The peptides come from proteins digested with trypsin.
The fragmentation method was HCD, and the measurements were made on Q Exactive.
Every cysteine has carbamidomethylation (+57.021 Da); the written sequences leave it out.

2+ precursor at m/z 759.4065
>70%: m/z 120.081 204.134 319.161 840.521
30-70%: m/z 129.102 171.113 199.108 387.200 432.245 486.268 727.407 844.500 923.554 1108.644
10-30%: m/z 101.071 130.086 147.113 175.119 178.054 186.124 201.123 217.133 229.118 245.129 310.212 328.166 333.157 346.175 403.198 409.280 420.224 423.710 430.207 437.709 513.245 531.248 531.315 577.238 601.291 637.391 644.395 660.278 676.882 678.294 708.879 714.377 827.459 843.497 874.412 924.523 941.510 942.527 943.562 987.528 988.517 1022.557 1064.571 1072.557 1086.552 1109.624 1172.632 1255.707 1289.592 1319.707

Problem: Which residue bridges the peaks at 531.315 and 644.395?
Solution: Observed 113.080, residue mass 113.084, matched to leucine or isoleucine (L/I).

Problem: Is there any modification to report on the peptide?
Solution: Yep: oxidation on M6.

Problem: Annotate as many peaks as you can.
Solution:
y(1) +K	147.113
y(2) +G	204.134
y(3) +D	319.161
y(4) +I	432.245
y(5) +V	531.315
y(6) +L	644.395
y(8) +PV	840.521
y(11) +GQM(+15.99)	1172.632
y(12) +F	1319.707
y(13)²⁺ +P	708.879
b(2) +TP	199.108
b(3) +F	346.175
b(4) +G	403.198
b(5) +Q	531.248
b(6) +M(+15.99)	678.294
b(8) +PV	874.412
b(10) +LV	1086.552
y(1)-H2O	129.102
y(1)-NH3	130.086
y(2)-H2O	186.124
y(9)-CH4SO	923.554
y(12)-CH4SO	1255.707
y(13)-CH4SO²⁺	676.882
b(3)-H2O	328.166
b(5)-H2O	513.245
b(6)-H2O	660.278
a(2)	171.113
prec-CH4SO²⁺	727.407
int ID-CO	201.123
int PF-CO	217.133
int ID	229.118
int PF	245.129
int PVL	310.212
int FGQ	333.157
int PVLV	409.280
int PFGQ	430.207
int PVLVID	637.391
imm Q	101.071
imm F	120.081

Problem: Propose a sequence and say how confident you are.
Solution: TPFGQM(+15.99)PVLVIDGK (99%)

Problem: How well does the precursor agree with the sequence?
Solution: Calculation gives m/z 759.4053, hence an error of +1.6 ppm.

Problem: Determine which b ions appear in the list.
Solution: b2, b3, b4, b5, b6, b8 and b10.

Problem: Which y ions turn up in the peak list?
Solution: y1, y2, y3, y4, y5, y6, y8, y11, y12 and y13.

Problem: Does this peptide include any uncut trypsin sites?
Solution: No missed sites.